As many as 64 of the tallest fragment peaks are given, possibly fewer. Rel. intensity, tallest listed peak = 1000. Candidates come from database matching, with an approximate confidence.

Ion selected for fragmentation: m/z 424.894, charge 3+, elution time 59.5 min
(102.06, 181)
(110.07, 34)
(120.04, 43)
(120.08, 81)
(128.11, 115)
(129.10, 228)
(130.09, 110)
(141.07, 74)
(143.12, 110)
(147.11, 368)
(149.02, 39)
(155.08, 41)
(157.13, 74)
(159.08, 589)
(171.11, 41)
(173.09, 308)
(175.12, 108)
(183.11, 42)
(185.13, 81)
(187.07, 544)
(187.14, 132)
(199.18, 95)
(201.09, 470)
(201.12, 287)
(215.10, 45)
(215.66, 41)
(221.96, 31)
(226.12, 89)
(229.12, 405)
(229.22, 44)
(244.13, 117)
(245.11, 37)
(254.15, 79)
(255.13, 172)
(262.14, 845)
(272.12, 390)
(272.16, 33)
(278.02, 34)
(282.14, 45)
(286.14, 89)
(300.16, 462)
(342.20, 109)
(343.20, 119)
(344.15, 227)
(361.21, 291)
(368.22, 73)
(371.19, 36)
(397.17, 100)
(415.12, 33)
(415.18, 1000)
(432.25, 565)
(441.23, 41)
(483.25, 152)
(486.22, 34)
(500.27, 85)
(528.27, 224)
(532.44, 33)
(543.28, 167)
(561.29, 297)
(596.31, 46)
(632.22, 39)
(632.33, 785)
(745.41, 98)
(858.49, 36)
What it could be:
1. DALDLIAEAVDK	99%
Modifications: none | Molecular formula: C55H93N13O21 | Bond coverage: 10 of 11 | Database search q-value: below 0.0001 | Neutral mass: 1271.660 Da
Peak assignments:
m/z 147.11: y1
m/z 262.14: y2
m/z 361.21: y3
m/z 432.25: y4
m/z 561.29: y5
m/z 632.33: y6
m/z 745.41: y7
m/z 858.49: y8
m/z 187.07: b2
m/z 300.16: b3
m/z 415.18: b4
m/z 528.27: b5
m/z 129.10: y1-H2O
m/z 130.09: y1-NH3
m/z 244.13: y2-H2O
m/z 245.11: y2-NH3
m/z 343.20: y3-H2O
m/z 543.28: y5-H2O
m/z 282.14: b3-H2O
m/z 397.17: b4-H2O
m/z 159.08: a2
m/z 500.27: a5
m/z 143.12: internal-AV-CO
m/z 157.13: internal-AL-CO
m/z 171.11: internal-AV
m/z 173.09: internal-AE-CO
m/z 185.13: internal-AL
m/z 201.09: internal-AE
m/z 201.12: internal-LD-CO
m/z 215.10: internal-VD
m/z 229.12: internal-LD
m/z 272.12: internal-AEA
m/z 286.14: internal-AVD
m/z 342.20: internal-LDL
m/z 102.06: E immonium

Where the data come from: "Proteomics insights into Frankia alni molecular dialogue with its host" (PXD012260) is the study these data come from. The origin of the sample is Frankia alni ACN14a. The sample: strain: ACN14a. Protease: trypsin. Spectra from Q Exactive.